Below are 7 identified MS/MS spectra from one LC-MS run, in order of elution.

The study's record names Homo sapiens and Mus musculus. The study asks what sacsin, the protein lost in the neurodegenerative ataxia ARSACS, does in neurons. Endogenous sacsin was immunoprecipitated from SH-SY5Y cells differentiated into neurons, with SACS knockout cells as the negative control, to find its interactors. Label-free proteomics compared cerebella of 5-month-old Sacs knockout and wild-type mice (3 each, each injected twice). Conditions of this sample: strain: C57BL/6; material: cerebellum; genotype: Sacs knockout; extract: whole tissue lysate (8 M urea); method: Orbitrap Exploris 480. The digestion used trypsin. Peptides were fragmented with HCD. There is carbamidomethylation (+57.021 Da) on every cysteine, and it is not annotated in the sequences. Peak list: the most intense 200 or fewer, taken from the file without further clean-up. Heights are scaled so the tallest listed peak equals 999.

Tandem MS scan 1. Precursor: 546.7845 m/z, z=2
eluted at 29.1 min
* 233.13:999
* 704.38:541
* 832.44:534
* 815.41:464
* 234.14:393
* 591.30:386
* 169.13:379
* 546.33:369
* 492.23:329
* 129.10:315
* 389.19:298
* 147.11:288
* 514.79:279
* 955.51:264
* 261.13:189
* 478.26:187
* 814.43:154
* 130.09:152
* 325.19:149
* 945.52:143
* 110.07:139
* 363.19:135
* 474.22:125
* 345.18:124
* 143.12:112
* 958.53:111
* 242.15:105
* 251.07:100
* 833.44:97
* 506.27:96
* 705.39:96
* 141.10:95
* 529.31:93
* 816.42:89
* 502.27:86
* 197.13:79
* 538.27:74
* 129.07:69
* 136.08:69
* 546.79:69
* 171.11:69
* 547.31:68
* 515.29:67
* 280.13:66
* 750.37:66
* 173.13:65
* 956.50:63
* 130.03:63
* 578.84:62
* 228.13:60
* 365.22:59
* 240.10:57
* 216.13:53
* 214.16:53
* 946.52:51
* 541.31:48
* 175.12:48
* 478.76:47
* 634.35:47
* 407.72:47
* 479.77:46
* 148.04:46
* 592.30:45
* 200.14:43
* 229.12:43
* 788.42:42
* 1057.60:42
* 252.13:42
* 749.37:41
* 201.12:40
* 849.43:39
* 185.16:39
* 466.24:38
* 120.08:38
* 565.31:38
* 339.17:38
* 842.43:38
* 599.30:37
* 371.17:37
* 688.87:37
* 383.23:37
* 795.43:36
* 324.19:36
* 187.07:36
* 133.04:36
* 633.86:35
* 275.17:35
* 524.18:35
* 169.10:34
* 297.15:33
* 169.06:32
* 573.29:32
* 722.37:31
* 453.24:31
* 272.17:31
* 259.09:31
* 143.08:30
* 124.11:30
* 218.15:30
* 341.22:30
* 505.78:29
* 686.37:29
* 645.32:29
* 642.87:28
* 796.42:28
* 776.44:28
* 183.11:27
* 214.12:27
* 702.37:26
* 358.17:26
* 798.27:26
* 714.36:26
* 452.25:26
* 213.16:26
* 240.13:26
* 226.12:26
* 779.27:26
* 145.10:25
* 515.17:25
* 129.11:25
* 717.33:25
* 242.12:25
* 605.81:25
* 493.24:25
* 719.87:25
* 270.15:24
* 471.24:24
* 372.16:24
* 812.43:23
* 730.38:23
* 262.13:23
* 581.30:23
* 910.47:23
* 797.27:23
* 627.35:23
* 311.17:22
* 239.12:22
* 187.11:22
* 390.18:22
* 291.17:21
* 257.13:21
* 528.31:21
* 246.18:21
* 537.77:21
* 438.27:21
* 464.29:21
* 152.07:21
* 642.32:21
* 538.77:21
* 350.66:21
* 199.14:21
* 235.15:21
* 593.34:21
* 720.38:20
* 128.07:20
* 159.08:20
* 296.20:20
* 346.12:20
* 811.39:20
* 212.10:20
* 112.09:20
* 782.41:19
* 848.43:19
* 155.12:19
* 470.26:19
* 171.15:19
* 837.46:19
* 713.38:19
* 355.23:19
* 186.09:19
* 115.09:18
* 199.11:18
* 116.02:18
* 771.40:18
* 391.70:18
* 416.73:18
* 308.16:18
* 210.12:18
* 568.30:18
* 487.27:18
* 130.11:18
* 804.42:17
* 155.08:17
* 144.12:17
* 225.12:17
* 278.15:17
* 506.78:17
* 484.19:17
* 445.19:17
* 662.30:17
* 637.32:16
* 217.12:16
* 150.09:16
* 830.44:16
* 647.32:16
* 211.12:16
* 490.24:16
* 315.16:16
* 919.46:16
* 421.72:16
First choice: M(ox)LQLVEESK
Probability: 99%
Modified residues: oxidation on M1
Backbone bonds with an ion: 8 of 8
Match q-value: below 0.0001
Interpreted peaks:
- y1+, 147.11
- y2+, 234.14
- y3+, 363.19
- y4+, 492.23
- y5+, 591.30
- y6+, 704.38
- y7+, 832.44
- y7++, 416.73
- y8+, 945.52
- b2+, 261.13
- b3+, 389.19
- b4+, 502.27
- b6+, 730.38
- y1-H2O+, 129.10
- y1-NH3+, 130.09
- y2-H2O+, 216.13
- y2-NH3+, 217.12
- y3-H2O+, 345.18
- y4-H2O+, 474.22
- y5-H2O+, 573.29
- y6-H2O+, 686.37
- y7-H2O+, 814.43
- y7-NH3+, 815.41
- y7-H2O++, 407.72
- b2-CH4SO+, 197.13
- b3-CH4SO+, 325.19
- b3-H2O+, 371.17
- b3-NH3+, 372.16
- b4-CH4SO+, 438.27
- a2+, 233.13
- prec-CH4SO++, 514.79
- prec-NH3++, 538.27
- prec++, 546.79
- int(LV-CO), 185.16
- int(VE-CO), 201.12
- int(LV), 213.16
- int(LQ-CO), 214.16
- int(VE), 229.12
- int(LQ), 242.15
- int(EE), 259.09
- int(QLV), 341.22
- int(EES), 346.12
- int(LQL), 355.23
- int(VEES), 445.19
- int(QLVE), 470.26
- int(LVEE), 471.24
- y2+ isotope, 235.15
- b2+ isotope, 262.13
- y4+ isotope, 493.24
- prec-CH4SO++ isotope, 515.29
- prec-NH3++ isotope, 538.77
- y5+ isotope, 592.30
- y6+ isotope, 705.39
- y7-NH3+ isotope, 816.42
- y7+ isotope, 833.44
- y8+ isotope, 946.52

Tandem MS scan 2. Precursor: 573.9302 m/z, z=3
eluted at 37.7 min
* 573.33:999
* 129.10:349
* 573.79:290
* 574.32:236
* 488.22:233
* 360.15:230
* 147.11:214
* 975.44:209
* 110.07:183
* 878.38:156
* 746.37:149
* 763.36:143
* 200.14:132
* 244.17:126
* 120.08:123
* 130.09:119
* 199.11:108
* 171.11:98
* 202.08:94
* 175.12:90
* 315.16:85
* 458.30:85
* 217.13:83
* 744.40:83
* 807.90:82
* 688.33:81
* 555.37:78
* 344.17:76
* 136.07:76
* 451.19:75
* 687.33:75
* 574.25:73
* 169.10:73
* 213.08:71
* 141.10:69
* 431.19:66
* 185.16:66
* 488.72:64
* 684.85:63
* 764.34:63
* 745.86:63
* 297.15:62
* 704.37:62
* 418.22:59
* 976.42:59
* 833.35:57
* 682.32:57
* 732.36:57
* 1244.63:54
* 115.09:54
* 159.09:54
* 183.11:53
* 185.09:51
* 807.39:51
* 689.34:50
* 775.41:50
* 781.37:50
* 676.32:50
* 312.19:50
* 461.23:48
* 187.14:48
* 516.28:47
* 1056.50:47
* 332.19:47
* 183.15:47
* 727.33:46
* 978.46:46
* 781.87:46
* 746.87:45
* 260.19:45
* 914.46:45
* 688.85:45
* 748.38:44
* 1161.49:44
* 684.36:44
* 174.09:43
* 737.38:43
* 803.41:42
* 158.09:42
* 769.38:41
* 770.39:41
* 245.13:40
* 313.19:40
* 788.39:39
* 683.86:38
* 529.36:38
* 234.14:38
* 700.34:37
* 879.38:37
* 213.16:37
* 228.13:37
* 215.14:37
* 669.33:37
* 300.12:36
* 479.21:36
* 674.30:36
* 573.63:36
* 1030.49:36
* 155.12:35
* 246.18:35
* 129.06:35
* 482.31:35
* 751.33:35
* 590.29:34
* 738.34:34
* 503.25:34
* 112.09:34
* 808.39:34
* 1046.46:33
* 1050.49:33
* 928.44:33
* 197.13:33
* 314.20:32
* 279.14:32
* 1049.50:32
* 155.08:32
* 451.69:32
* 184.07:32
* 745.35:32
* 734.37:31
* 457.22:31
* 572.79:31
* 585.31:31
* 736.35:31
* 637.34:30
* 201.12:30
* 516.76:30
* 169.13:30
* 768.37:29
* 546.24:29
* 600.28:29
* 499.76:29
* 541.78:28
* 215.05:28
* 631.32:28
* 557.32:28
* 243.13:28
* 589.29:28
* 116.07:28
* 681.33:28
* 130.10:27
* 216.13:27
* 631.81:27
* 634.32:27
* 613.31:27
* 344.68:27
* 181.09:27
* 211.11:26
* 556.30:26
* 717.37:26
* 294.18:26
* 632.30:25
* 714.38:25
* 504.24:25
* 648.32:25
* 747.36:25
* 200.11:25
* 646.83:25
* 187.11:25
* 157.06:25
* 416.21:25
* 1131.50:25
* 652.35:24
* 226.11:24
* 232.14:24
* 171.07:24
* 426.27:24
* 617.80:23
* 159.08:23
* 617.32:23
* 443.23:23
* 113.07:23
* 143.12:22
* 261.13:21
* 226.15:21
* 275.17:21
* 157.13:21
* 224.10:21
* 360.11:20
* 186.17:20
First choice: NSLPFDAPDSSQEGQK
Probability: 99%
Modified residues: none
Backbone bonds with an ion: 13 of 15
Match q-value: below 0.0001
Interpreted peaks:
- y1+, 147.11
- y2+, 275.17
- y3+, 332.19
- y4+, 461.23
- y5+, 589.29
- y6+, 676.32
- y7+, 763.36
- y8+, 878.38
- y9+, 975.44
- y9++, 488.22
- y10+, 1046.46
- y11+, 1161.49
- b2+, 202.08
- b3+, 315.16
- b6+, 674.30
- b7+, 745.35
- y1-H2O+, 129.10
- y1-NH3+, 130.09
- y4-H2O+, 443.23
- y8-NH3++, 431.19
- y9-H2O++, 479.21
- y14-NH3++, 751.33
- b2-H2O+, 184.07
- b3-H2O+, 297.15
- b7-H2O+, 727.33
- a2+, 174.09
- int(PDS), 300.12
- int(PFD), 360.15
- immonium F, 120.08
- y1-H2O+ isotope, 130.10
- y8+ isotope, 879.38

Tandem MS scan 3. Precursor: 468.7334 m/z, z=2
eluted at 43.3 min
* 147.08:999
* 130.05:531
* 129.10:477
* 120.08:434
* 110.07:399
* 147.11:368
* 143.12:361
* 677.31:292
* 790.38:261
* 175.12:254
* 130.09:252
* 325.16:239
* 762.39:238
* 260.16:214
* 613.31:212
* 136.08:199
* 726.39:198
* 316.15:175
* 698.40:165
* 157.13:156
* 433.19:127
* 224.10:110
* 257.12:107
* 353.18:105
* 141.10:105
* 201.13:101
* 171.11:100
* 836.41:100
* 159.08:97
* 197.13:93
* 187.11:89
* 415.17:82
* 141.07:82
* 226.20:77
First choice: ERM(ox)PFIQ
Probability: 85%
Lower-ranked matches: REM(ox)PFIQ (confidence 10%)
Modified residues: oxidation on M3
Backbone bonds with an ion: 3 of 6
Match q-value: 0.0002
Interpreted peaks, assuming the first:
- y1+, 147.08
- y2+, 260.16
- b3+, 433.19
- b5+, 677.31
- b6+, 790.38
- y1-NH3+, 130.05
- b3-H2O+, 415.17
- b6-CH4SO+, 726.39
- a6+, 762.39
- immonium F, 120.08

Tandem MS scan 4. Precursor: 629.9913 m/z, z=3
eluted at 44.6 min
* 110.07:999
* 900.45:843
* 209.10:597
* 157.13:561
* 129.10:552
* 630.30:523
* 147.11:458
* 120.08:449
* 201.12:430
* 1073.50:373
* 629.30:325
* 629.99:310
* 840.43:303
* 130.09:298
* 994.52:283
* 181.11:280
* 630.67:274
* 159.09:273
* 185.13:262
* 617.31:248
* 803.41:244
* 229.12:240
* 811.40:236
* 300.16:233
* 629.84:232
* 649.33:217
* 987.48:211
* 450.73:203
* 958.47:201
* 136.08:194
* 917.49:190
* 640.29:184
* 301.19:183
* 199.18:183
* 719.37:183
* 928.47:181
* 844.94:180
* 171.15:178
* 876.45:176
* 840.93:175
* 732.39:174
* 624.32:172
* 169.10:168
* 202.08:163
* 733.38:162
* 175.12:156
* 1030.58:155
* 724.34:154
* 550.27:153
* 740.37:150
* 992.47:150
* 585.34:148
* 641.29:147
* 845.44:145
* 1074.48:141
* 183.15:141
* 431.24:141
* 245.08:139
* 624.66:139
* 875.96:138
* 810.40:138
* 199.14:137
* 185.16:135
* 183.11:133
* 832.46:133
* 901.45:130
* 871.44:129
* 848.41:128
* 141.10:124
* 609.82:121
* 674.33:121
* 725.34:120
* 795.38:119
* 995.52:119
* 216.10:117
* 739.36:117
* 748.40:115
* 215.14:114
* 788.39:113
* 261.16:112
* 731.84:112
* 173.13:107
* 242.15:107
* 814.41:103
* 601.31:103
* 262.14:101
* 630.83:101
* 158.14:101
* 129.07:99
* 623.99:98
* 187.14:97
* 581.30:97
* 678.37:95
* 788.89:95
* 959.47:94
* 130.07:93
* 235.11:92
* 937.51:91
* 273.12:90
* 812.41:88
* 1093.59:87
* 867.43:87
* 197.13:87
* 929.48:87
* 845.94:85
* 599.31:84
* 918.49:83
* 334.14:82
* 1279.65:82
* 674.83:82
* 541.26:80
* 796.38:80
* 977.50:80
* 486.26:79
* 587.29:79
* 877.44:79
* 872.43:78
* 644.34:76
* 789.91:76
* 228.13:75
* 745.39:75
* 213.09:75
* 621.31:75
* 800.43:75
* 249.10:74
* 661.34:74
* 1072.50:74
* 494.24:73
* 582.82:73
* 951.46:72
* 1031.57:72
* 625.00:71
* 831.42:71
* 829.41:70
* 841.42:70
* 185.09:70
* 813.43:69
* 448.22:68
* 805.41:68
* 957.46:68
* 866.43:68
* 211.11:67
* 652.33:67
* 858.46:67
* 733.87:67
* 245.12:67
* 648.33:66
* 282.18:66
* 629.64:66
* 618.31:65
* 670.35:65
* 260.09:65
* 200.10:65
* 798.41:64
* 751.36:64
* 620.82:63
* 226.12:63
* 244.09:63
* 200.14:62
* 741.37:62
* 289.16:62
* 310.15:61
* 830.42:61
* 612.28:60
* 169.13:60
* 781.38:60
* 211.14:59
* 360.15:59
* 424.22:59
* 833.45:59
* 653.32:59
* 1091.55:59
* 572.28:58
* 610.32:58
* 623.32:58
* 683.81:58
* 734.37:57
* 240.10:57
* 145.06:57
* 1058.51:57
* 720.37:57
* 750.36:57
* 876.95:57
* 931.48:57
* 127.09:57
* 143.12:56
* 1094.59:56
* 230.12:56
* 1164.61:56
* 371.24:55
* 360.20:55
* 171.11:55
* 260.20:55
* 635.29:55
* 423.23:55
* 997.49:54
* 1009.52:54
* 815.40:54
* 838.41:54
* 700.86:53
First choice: HATLWDAVGHRPVWDK
Probability: 99%
Modified residues: none
Backbone bonds with an ion: 14 of 15
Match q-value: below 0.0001
Interpreted peaks:
- y1+, 147.11
- y2+, 262.14
- y3+, 448.22
- y5+, 644.34
- y6+, 800.43
- y8+, 994.52
- y9+, 1093.59
- y10++, 582.82
- y11+, 1279.65
- y12++, 733.38
- y13++, 789.91
- y14++, 840.43
- y15++, 875.96
- b2+, 209.10
- b3+, 310.15
- b4+, 423.23
- b6+, 724.34
- b7+, 795.38
- b9+, 951.46
- b15++, 871.44
- y1-H2O+, 129.10
- y1-NH3+, 130.09
- y3-NH3++, 216.10
- y8-NH3+, 977.50
- y14-H2O++, 831.42
- y15-NH3++, 867.43
- b14-NH3++, 805.41
- a2+, 181.11
- prec-H2O+++, 623.99
- prec-NH3+++, 624.32
- prec+++, 629.99
- int(AVG), 228.13
- immonium H, 110.07
- immonium W, 159.09
- prec-NH3+++ isotope, 624.66
- b6+ isotope, 725.34
- b7+ isotope, 796.38
- y14++ isotope, 840.93
- y8+ isotope, 995.52
- y9+ isotope, 1094.59
Probable co-eluting peptide: LQQTQAQVDEVVDIM(ox)R (3+, m/z 630.32): y1+ 175.12, b2+ 242.15, b5+ 599.31, y5+ 649.33, b6+ 670.35, y6+ 748.40, b7+ 798.41, y7+ 877.44, y8+ 992.47

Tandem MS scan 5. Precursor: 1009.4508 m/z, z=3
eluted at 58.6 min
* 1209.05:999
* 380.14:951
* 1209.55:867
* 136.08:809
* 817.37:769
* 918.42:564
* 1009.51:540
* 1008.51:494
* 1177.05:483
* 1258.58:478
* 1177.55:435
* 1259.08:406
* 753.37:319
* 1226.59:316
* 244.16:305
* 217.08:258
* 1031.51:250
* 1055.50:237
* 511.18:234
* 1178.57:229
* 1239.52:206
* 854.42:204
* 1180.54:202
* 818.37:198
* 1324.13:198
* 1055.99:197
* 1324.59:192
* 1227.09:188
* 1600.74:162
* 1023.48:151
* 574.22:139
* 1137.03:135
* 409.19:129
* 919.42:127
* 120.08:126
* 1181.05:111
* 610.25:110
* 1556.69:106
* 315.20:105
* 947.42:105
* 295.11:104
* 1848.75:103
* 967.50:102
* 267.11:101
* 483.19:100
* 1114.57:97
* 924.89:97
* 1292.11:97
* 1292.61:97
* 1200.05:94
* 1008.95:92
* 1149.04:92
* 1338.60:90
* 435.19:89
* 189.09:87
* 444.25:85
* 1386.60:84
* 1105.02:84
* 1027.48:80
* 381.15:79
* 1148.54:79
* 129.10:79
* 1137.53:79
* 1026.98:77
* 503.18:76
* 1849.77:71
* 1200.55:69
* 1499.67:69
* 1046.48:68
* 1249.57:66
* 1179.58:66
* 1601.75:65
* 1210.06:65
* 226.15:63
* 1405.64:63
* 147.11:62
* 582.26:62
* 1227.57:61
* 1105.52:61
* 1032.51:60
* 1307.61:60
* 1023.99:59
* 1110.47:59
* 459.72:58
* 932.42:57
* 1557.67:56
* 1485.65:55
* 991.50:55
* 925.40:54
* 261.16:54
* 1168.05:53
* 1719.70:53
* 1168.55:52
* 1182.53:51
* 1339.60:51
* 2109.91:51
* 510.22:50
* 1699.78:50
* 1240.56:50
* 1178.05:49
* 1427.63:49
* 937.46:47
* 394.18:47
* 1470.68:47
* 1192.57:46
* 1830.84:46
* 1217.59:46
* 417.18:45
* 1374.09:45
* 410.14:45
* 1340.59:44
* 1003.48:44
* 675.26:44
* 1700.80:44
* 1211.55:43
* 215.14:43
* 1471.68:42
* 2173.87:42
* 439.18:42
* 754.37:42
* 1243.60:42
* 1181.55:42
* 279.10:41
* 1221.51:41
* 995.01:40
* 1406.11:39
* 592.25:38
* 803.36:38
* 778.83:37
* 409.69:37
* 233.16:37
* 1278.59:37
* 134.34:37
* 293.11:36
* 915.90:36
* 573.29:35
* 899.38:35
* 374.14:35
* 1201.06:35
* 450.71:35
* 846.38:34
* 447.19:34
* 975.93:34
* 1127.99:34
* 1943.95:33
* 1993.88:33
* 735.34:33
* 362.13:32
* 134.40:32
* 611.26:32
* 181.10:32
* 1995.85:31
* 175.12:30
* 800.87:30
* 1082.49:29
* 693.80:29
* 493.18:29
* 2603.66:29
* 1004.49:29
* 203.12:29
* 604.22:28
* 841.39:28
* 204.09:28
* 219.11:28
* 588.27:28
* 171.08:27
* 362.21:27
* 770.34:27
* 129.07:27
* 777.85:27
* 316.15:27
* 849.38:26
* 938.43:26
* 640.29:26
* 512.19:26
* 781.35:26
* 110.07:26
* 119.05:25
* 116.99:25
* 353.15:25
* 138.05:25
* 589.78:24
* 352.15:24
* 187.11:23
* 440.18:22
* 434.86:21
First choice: TDYMVGSYGPRAEEYEFLTPM(ox)EEAPK
Probability: 99%
Modified residues: oxidation on M21
Backbone bonds with an ion: 20 of 25
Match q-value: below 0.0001
Interpreted peaks:
- y1+, 147.11
- y2+, 244.16
- y3+, 315.20
- y4+, 444.25
- y5+, 573.29
- y7+, 817.37
- y7++, 409.19
- y8+, 918.42
- y8++, 459.72
- y9+, 1031.51
- y10+, 1178.57
- y10++, 589.78
- y11+, 1307.61
- y12+, 1470.68
- y17++, 1026.98
- y18++, 1055.50
- y19++, 1137.03
- y20++, 1180.54
- y21++, 1209.05
- y22++, 1258.58
- y24++, 1405.64
- b2+, 217.08
- b3+, 380.14
- b4+, 511.18
- b5+, 610.25
- b13+, 1427.63
- b14+, 1556.69
- b14++, 778.83
- b15+, 1719.70
- b16+, 1848.75
- b16++, 924.89
- b17+, 1995.85
- y1-H2O+, 129.10
- y2-H2O+, 226.15
- y7-CH4SO+, 753.37
- y8-CH4SO+, 854.42
- y8-H2O++, 450.71
- y9-CH4SO+, 967.50
- y10-CH4SO+, 1114.57
- y18-H2O++, 1046.48
- y19-CH4SO++, 1105.02
- y20-CH4SO++, 1148.54
- y21-CH4SO++, 1177.05
- y21-H2O++, 1200.05
- y22-CH4SO++, 1226.59
- y22-H2O++, 1249.57
- b3-H2O+, 362.13
- b4-H2O+, 493.18
- b5-H2O+, 592.25
- b16-H2O++, 915.90
- a2+, 189.09
- a3+, 352.15
- a4+, 483.19
- a5+, 582.26
- int(LT), 215.14
- int(FL-CO), 233.16
- int(FL), 261.16
- int(YM-CO), 267.11
- int(DY), 279.10
- int(EY), 293.11
- int(YM), 295.11
- int(FLT), 362.21
- int(PM(ox)E), 374.14
- int(YMV), 394.18
- int(DYM), 410.14
- int(YEF), 440.18
- int(PM(ox)EE), 503.18
- int(PM(ox)EEA), 574.22
- immonium F, 120.08
- immonium Y, 136.08
- b3+ isotope, 381.15
- y7++ isotope, 409.69
- b5+ isotope, 611.26
- y7-CH4SO+ isotope, 754.37
- y7+ isotope, 818.37
- y8+ isotope, 919.42
- b16++ isotope, 925.40
- y17++ isotope, 1027.48
- y9+ isotope, 1032.51
- y19-CH4SO++ isotope, 1105.52
- y19++ isotope, 1137.53
- y20-CH4SO++ isotope, 1149.04
- y21-CH4SO++ isotope, 1177.55
- y21-CH4SO++ 2nd isotope, 1178.05
- y10+ isotope, 1179.58
- y21-H2O++ isotope, 1200.55
- y21++ isotope, 1209.55
- y21++ 2nd isotope, 1210.06
- y22-CH4SO++ isotope, 1227.09
- y22++ isotope, 1259.08
- y12+ isotope, 1471.68
- b16+ isotope, 1849.77

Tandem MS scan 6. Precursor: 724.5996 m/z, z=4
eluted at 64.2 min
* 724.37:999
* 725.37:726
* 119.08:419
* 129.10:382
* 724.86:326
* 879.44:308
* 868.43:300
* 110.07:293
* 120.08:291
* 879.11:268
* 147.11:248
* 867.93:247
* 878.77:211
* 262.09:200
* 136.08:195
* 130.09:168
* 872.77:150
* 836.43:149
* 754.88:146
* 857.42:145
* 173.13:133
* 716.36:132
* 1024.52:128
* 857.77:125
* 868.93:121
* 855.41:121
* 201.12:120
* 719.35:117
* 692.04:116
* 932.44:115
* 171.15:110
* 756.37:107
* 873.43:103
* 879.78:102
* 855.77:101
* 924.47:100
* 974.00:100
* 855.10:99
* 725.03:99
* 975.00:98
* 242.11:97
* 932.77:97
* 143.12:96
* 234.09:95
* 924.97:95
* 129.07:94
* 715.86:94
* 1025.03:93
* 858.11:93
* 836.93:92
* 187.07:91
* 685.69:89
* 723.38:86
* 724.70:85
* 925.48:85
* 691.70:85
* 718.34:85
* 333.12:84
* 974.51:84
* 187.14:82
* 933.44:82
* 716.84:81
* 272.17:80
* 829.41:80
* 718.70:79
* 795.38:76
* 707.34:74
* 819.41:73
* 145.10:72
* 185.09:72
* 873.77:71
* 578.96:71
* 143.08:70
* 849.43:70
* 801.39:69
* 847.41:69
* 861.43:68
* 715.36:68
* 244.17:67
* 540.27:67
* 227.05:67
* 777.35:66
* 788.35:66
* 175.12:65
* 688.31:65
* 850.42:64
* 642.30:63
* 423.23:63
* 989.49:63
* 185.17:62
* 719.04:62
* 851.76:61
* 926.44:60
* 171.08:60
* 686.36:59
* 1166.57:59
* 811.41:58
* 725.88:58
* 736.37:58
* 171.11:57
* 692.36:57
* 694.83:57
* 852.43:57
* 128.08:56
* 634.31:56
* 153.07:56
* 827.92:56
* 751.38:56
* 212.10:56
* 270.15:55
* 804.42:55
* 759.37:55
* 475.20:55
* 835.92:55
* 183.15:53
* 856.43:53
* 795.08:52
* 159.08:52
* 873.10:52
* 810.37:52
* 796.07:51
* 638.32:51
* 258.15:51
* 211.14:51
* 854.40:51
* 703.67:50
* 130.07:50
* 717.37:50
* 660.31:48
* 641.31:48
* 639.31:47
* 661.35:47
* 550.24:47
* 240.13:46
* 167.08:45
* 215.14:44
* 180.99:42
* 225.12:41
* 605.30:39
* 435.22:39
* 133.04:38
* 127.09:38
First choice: TCAYTNHTVLPEALERWPVSM(ox)FEK
Probability: 99%
Modified residues: oxidation on M21
Backbone bonds with an ion: 12 of 23
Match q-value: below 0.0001
Interpreted peaks:
- y1+, 147.11
- y3+, 423.23
- y6+, 756.37
- y11++, 719.35
- y12++, 754.88
- y13++, 819.41
- y14++, 867.93
- y14+++, 578.96
- y15++, 924.47
- y16++, 974.00
- y17++, 1024.52
- y21+++, 855.10
- y22+++, 878.77
- b2+, 262.09
- b3+, 333.12
- b8++, 475.20
- y1-H2O+, 129.10
- y1-NH3+, 130.09
- y2-H2O+, 258.15
- y6-CH4SO+, 692.36
- a2+, 234.09
- int(PEALE), 540.27
- immonium H, 110.07
- immonium F, 120.08
- immonium C(cam), 133.04
- immonium Y, 136.08
- y14++ isotope, 868.43
- y14++ 2nd isotope, 868.93
- y22+++ isotope, 879.11
- y22+++ 2nd isotope, 879.44
- y22+++ 3rd isotope, 879.78
- y15++ isotope, 924.97
- y17++ isotope, 1025.03

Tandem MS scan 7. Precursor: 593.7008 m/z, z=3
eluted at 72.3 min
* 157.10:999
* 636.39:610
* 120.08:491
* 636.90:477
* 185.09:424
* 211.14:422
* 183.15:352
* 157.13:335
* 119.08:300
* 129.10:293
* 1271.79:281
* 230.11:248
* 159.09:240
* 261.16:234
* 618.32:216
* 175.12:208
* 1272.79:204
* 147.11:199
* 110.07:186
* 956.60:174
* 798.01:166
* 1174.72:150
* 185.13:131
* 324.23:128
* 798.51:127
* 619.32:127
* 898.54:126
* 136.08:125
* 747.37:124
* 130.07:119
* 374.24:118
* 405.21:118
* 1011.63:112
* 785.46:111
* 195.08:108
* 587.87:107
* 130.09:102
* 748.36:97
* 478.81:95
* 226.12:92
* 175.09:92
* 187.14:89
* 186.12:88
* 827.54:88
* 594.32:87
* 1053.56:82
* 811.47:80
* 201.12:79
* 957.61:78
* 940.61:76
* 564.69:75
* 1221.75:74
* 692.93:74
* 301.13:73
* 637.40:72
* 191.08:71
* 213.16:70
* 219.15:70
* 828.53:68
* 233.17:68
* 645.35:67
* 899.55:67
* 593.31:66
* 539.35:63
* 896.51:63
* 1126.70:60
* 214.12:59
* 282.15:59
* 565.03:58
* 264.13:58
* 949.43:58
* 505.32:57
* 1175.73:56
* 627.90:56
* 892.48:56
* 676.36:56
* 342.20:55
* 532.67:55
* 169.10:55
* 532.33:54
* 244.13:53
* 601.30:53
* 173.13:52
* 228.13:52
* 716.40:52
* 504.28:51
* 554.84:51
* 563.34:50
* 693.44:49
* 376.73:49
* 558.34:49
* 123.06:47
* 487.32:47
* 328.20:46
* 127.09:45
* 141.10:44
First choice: SPPILPPHLLQVILNK
Probability: 99%
Modified residues: none
Backbone bonds with an ion: 13 of 15
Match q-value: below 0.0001
Interpreted peaks:
- y1+, 147.11
- y2+, 261.16
- y3+, 374.24
- y4+, 487.32
- y7+, 827.54
- y8+, 940.61
- y9++, 539.35
- y10+, 1174.72
- y10++, 587.87
- y11+, 1271.79
- y11++, 636.39
- y12++, 692.93
- y14++, 798.01
- y15+++, 564.69
- b2+, 185.09
- b3+, 282.15
- y1-H2O+, 129.10
- y1-NH3+, 130.09
- y2-NH3+, 244.13
- b3-H2O+, 264.13
- a2+, 157.10
- int(PIL), 324.23
- int(PPHLL), 558.34
- immonium H, 110.07
- y15+++ isotope, 565.03
- y11++ isotope, 636.90
- y11++ 2nd isotope, 637.40
- y12++ isotope, 693.44
- y14++ isotope, 798.51
- y10+ isotope, 1175.73
- y11+ isotope, 1272.79